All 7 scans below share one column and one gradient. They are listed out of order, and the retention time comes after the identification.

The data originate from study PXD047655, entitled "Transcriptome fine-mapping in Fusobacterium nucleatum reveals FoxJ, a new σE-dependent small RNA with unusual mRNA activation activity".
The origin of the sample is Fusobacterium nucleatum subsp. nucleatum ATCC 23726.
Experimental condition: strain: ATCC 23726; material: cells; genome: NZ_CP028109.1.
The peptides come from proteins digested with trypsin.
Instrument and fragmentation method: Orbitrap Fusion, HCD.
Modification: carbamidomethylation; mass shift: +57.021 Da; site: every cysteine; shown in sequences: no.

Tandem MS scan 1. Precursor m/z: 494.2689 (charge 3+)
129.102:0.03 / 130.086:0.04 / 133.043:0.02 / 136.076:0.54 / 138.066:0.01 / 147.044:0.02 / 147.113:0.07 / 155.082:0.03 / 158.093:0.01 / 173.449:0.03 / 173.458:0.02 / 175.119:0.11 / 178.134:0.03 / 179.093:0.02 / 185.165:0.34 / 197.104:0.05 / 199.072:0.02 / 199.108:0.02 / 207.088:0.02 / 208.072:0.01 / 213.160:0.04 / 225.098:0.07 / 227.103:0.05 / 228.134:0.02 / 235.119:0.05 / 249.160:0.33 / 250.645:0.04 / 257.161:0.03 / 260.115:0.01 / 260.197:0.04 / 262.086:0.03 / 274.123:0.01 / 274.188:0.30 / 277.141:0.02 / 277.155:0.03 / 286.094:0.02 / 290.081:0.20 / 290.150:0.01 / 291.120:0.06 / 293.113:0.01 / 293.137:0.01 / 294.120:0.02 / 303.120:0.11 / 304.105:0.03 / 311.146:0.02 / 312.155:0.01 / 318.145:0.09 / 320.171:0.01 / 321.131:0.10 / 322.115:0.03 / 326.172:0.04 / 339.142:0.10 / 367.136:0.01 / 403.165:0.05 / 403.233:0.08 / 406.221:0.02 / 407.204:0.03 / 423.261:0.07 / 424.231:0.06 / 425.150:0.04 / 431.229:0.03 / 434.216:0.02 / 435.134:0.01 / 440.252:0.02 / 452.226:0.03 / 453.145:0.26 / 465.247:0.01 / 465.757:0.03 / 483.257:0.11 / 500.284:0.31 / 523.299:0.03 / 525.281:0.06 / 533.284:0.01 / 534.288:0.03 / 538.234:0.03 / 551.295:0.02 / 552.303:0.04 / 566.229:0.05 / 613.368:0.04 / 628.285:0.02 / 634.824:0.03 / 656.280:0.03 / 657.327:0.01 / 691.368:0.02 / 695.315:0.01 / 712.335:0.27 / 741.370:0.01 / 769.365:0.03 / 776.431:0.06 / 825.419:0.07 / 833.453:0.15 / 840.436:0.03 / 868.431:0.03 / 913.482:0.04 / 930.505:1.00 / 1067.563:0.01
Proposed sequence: VINSHPGYIPEVR - very high, 99%
Annotation: 136.076 [imm Y] | 155.082 [PG internal] | 158.093 [y1-NH3] | 175.119 [y1] | 185.165 [a2] | 197.104 [SH-CO internal] | 199.108 [PE-CO internal] | 207.088 [SH-H2O internal] | 213.160 [b2] | 225.098 [SH internal] | 227.103 [PE internal] | 228.134 [IN internal] | 235.119 [HP internal] | 250.645 [y4^2+] | 257.161 [y2-NH3] | 274.188 [y2] | 318.145 [PGY internal] | 321.131 [NSH-H2O internal] | 326.172 [PEV internal] | 339.142 [NSH internal] | 403.233 [y3] | 431.229 [PGYI internal] | 452.226 [INSH internal] | 465.757 [y8^2+] | 483.257 [y4-NH3] | 500.284 [y4] | 523.299 [a5] | 525.281 [y9-H2O^2+] | 533.284 [b5-H2O] | 534.288 [y9^2+] | 551.295 [b5] | 613.368 [y5] | 634.824 [y11^2+] | 657.327 [PGYIPE internal] | 691.368 [y12^2+] | 776.431 [y6] | 833.453 [y7] | 840.436 [a8] | 868.431 [b8] | 913.482 [y8-NH3] | 930.505 [y8] | 1067.563 [y9]
Likely also present: YICEYIK (2+), giving 147.113 [y1] | 260.197 [y2] | 277.155 [b2] | 423.261 [y3] | 552.303 [y4] | 566.229 [b4] | 712.335 [y5] | 825.419 [y6]
Elution time: 62.0 minutes

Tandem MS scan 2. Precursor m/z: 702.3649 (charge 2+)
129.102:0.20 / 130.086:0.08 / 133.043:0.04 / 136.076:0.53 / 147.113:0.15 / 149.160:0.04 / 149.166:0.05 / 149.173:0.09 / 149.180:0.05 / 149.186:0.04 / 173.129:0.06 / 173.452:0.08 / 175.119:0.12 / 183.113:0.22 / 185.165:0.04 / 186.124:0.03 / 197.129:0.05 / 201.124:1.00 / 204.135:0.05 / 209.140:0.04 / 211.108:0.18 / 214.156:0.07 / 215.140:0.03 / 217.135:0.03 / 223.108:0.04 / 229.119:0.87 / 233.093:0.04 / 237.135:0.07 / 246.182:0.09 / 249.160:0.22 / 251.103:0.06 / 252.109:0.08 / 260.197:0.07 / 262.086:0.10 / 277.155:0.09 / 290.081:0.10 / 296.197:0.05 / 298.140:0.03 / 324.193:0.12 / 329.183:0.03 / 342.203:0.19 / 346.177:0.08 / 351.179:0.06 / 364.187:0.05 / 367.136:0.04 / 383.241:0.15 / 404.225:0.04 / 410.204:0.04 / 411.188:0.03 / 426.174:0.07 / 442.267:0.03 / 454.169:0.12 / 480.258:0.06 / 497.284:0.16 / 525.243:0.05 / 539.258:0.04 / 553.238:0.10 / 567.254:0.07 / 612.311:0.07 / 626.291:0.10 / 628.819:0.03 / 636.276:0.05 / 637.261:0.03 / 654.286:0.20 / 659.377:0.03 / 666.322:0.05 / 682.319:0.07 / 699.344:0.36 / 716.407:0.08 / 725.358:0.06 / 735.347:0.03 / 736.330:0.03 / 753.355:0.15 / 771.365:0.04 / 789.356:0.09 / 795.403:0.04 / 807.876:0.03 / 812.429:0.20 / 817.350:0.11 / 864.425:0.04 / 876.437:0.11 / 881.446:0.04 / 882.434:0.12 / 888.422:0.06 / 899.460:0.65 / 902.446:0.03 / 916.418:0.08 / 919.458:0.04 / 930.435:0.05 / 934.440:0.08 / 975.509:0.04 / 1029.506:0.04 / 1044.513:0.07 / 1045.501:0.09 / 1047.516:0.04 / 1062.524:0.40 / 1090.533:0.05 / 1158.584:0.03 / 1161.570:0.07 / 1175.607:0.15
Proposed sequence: EVLYSLSDNHVK - very high, 99%
Annotation: 129.102 [y1-H2O] | 130.086 [y1-NH3] | 136.076 [imm Y] | 147.113 [y1] | 201.124 [a2] | 209.140 [HV-CO internal] | 211.108 [b2-H2O] | 223.108 [YS-CO internal] | 229.119 [b2] | 233.093 [YS-H2O internal] | 237.135 [HV internal] | 246.182 [y2] | 249.160 [LY-CO internal] | 251.103 [YS internal] | 252.109 [NH internal] | 277.155 [LY internal] | 324.193 [b3-H2O] | 342.203 [b3] | 346.177 [LYS-H2O internal] | 351.179 [NHV internal] | 364.187 [LYS internal] | 367.136 [DNH internal] | 383.241 [y3] | 454.169 [SDNH internal] | 480.258 [y4-NH3] | 497.284 [y4] | 612.311 [y5] | 682.319 [y6-NH3] | 699.344 [y6] | 795.403 [y7-NH3] | 812.429 [y7] | 881.446 [y8-H2O] | 882.434 [y8-NH3] | 899.460 [y8] | 1044.513 [y9-H2O] | 1045.501 [y9-NH3] | 1062.524 [y9] | 1158.584 [y10-NH3] | 1175.607 [y10]
Elution time: 62.3 minutes

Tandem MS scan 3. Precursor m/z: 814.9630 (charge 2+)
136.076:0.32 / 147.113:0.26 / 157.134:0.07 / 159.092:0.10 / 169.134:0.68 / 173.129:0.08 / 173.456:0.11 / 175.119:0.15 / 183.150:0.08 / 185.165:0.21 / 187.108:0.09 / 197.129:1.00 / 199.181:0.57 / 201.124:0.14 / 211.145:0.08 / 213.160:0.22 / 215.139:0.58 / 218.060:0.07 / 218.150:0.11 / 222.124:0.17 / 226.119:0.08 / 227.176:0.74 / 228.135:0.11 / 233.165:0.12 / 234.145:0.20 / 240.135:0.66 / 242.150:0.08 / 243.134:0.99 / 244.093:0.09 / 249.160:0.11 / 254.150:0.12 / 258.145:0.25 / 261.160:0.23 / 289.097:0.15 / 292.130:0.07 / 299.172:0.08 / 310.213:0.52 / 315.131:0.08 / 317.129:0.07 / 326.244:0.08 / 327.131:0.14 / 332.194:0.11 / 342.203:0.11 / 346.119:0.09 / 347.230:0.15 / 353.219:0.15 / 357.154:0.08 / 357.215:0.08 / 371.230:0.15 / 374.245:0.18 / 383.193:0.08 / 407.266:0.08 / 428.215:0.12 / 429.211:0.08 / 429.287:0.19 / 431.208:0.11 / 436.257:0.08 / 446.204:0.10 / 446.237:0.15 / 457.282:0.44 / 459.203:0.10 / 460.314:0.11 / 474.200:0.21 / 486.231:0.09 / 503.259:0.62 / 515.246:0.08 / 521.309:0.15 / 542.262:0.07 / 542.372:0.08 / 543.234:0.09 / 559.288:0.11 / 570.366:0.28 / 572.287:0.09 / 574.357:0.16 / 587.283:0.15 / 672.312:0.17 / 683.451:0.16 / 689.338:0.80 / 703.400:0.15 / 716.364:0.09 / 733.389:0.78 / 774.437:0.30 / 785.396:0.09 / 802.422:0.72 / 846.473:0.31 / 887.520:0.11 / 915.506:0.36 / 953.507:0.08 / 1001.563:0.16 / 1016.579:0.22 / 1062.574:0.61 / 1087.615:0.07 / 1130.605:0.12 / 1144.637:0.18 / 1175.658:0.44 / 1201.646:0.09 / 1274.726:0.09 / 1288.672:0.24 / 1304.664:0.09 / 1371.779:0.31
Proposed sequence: EKPVIFILWGNNAK - very high, 99%
Annotation: 147.113 [y1] | 159.092 [imm W] | 201.124 [y2-NH3] | 218.150 [y2] | 240.135 [b2-H2O] | 258.145 [b2] | 310.213 [PVI internal] | 332.194 [y3] | 357.154 [GNNA internal] | 374.245 [IFI internal] | 429.211 [y4-NH3] | 436.257 [b4-H2O] | 446.237 [y4] | 457.282 [PVIF internal] | 486.231 [y5-NH3] | 503.259 [y5] | 570.366 [PVIFI internal] | 672.312 [y6-NH3] | 683.451 [PVIFIL internal] | 689.338 [y6] | 785.396 [y7-NH3] | 802.422 [y7] | 915.506 [y8] | 1062.574 [y9] | 1175.658 [y10] | 1274.726 [y11] | 1371.779 [y12]
Elution time: 108.4 minutes

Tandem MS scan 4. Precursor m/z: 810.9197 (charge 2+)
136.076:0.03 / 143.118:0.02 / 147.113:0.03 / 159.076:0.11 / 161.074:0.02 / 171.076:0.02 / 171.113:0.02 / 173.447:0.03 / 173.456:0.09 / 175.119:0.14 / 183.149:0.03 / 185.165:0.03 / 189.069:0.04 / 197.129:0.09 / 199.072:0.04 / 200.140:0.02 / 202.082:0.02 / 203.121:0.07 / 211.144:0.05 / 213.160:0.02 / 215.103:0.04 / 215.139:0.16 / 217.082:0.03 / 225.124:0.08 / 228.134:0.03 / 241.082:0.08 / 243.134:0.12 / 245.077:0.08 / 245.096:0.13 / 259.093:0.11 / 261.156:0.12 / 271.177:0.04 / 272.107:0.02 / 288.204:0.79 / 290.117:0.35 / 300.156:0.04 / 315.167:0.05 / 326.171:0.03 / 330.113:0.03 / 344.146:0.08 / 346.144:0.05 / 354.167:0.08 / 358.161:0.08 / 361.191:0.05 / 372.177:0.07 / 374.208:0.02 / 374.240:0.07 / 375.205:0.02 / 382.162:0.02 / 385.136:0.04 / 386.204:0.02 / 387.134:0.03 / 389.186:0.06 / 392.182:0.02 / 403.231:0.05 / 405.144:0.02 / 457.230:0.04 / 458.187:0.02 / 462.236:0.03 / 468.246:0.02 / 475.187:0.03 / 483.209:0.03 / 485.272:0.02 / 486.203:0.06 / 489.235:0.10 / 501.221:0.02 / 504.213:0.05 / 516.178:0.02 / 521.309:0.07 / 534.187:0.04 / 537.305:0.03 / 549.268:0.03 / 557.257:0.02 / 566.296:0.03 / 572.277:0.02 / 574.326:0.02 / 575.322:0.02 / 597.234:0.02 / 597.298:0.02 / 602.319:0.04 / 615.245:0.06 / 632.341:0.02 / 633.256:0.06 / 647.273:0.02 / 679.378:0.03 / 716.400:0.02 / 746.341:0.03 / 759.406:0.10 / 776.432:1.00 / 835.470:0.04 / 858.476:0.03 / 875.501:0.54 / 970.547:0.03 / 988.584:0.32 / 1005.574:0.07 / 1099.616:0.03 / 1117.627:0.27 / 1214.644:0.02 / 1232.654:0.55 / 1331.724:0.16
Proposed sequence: TGMVDEIVPLYDLR - very high, 99%
Annotation: 136.076 [imm Y] | 159.076 [b2] | 161.074 [GM-CO internal] | 175.119 [y1] | 183.149 [PL-CO internal] | 185.165 [IV-CO internal] | 189.069 [GM internal] | 197.129 [VP internal] | 211.144 [PL internal] | 213.160 [IV internal] | 215.103 [VD internal] | 215.139 [EI-CO internal] | 217.082 [DE-CO internal] | 225.124 [EI-H2O internal] | 243.134 [EI internal] | 245.077 [DE internal] | 271.177 [y2-NH3] | 272.107 [b3-H2O] | 288.204 [y2] | 290.117 [b3] | 344.146 [VDE internal] | 346.144 [MVD internal] | 358.161 [DEI internal] | 361.191 [a4] | 374.208 [PLY internal] | 386.204 [y3-NH3] | 389.186 [b4] | 392.182 [LYD internal] | 403.231 [y3] | 457.230 [VDEI internal] | 475.187 [MVDE internal] | 486.203 [b5-H2O] | 489.235 [PLYD internal] | 504.213 [b5] | 549.268 [y4-NH3] | 566.296 [y4] | 602.319 [PLYDL internal] | 615.245 [b6-H2O] | 633.256 [b6] | 679.378 [y5] | 746.341 [b7] | 759.406 [y6-NH3] | 776.432 [y6] | 858.476 [y7-NH3] | 875.501 [y7] | 988.584 [y8] | 1099.616 [y9-H2O] | 1117.627 [y9] | 1214.644 [y10-H2O] | 1232.654 [y10] | 1331.724 [y11]
Elution time: 110.1 minutes

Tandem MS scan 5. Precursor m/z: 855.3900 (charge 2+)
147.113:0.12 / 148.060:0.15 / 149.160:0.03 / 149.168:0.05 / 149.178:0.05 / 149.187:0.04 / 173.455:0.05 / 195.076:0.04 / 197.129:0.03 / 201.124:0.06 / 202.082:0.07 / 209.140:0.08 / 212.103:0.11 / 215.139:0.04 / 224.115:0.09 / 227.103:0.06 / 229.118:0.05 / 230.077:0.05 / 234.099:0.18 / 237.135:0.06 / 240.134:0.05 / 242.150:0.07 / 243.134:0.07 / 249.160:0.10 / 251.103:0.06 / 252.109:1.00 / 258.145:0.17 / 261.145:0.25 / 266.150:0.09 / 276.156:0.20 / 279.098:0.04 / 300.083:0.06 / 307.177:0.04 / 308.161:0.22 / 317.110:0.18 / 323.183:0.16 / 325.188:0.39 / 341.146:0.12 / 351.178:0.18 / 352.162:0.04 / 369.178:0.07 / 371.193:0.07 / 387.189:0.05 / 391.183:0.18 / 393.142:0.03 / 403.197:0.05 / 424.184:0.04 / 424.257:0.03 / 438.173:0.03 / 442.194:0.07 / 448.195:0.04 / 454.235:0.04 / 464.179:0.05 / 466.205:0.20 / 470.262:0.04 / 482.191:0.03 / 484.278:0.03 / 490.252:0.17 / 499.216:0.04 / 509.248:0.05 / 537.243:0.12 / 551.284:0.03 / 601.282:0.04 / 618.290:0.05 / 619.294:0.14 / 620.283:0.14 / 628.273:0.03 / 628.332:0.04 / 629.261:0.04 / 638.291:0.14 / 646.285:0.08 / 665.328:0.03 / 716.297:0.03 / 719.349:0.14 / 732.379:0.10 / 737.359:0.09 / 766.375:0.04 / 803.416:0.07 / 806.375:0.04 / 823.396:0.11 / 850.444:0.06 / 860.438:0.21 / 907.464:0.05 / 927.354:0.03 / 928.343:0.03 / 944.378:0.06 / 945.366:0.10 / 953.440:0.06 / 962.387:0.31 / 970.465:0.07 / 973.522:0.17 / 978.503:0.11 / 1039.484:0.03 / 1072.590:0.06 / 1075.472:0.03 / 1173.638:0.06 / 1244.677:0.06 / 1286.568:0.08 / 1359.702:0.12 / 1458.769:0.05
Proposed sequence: NPIPENTGFSNDYLE - very high, 99%
Annotation: 148.060 [y1] | 195.076 [b2-NH3] | 212.103 [b2] | 243.134 [y2-H2O] | 261.145 [y2] | 307.177 [b3-H2O] | 308.161 [b3-NH3] | 325.188 [b3] | 551.284 [b5] | 665.328 [b6] | 766.375 [b7] | 806.375 [b8-NH3] | 823.396 [b8] | 953.440 [b9-NH3] | 970.465 [b9] | 1039.484 [b10-H2O] | 1286.568 [b12]
Likely also present: GGHVDATVLGALEVDEK (2+), giving 147.113 [y1] | 252.109 [b3] | 276.156 [y2] | 351.178 [b4] | 391.183 [y3] | 466.205 [b5] | 490.252 [y4] | 537.243 [b6] | 619.294 [y5] | 638.291 [b7] | 732.379 [y6] | 737.359 [b8] | 803.416 [y7] | 850.444 [b9] | 860.438 [y8] | 907.464 [b10] | 973.522 [y9] | 978.503 [b11] | 1072.590 [y10] | 1173.638 [y11] | 1244.677 [y12] | 1359.702 [y13] | 1458.769 [y14]
Elution time: 88.7 minutes

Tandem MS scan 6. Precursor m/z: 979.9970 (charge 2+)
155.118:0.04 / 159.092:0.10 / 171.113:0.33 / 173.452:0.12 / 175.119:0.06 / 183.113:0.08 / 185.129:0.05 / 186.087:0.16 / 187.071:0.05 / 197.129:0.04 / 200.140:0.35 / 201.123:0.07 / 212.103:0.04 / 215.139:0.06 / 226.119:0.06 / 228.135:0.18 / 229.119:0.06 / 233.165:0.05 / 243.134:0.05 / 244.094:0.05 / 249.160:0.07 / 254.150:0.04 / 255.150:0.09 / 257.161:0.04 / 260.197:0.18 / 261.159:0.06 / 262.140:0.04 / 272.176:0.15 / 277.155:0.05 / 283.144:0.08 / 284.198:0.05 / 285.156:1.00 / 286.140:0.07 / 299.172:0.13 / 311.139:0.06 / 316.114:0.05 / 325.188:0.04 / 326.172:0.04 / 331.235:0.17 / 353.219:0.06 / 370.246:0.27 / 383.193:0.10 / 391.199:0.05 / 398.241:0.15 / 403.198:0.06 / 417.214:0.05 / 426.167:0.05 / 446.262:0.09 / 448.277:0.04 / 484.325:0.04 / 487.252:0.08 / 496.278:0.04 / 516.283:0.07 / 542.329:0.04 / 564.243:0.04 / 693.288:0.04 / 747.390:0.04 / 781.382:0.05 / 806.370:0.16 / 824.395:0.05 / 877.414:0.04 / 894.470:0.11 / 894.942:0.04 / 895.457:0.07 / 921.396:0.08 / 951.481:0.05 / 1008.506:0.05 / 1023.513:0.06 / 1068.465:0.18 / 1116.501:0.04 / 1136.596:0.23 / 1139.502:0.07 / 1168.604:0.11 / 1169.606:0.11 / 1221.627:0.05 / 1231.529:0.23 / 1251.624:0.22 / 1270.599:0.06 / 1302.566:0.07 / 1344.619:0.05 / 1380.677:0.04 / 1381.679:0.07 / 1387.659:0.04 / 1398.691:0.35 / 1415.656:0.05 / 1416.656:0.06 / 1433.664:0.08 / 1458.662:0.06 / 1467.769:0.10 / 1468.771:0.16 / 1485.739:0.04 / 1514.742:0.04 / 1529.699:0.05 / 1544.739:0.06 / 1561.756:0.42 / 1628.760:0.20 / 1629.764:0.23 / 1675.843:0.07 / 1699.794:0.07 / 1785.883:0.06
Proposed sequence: VANIYFDLERYEDALK - very high, 99%
Annotation: 171.113 [b2] | 185.129 [AL internal] | 186.087 [AN internal] | 187.071 [DA internal] | 200.140 [NI-CO internal] | 201.123 [DL-CO internal] | 215.139 [LE-CO internal] | 228.135 [NI internal] | 229.119 [DL internal] | 243.134 [LE internal] | 249.160 [IY-CO internal] | 257.161 [a3] | 260.197 [y2] | 277.155 [IY internal] | 283.144 [YF-CO internal] | 285.156 [b3] | 299.172 [ANI internal] | 311.139 [YF internal] | 316.114 [EDA internal] | 331.235 [y3] | 370.246 [a4] | 391.199 [NIY internal] | 398.241 [b4] | 426.167 [YFD internal] | 446.262 [y4] | 564.243 [RYED internal] | 781.382 [y12^2+] | 806.370 [b7-NH3] | 894.470 [y7] | 894.942 [y14^2+] | 1023.513 [y8] | 1136.596 [y9] | 1221.627 [b10] | 1251.624 [y10] | 1380.677 [y11-H2O] | 1398.691 [y11] | 1544.739 [y12-NH3] | 1561.756 [y12] | 1628.760 [b13] | 1629.764 [b13 isotope] | 1699.794 [b14]
Elution time: 111.5 minutes

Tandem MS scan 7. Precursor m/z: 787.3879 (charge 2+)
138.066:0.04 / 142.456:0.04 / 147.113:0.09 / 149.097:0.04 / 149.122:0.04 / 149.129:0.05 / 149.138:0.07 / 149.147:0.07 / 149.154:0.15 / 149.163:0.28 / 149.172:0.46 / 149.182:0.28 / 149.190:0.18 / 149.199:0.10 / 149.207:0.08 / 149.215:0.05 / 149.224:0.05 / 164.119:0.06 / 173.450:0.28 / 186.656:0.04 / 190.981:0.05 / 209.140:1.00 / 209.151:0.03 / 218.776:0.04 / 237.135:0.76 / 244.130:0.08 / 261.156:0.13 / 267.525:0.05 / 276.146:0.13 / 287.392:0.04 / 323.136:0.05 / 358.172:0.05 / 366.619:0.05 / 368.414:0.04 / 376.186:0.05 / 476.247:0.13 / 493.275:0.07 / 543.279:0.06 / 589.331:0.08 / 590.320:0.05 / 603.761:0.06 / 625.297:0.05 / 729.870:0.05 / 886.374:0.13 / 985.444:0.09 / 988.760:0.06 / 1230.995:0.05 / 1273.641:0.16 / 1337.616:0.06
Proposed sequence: HVTTGEGGM(+15.99)VLTNNK - very high, 99%
Annotation: 147.113 [y1] | 209.140 [a2] | 237.135 [b2] | 244.130 [y2-NH3] | 261.156 [y2] | 358.172 [y3-NH3] | 476.247 [y4] | 589.331 [y5] | 625.297 [b6] | 886.374 [b9] | 985.444 [b10] | 1273.641 [y13-CH4SO]
Elution time: 42.9 minutes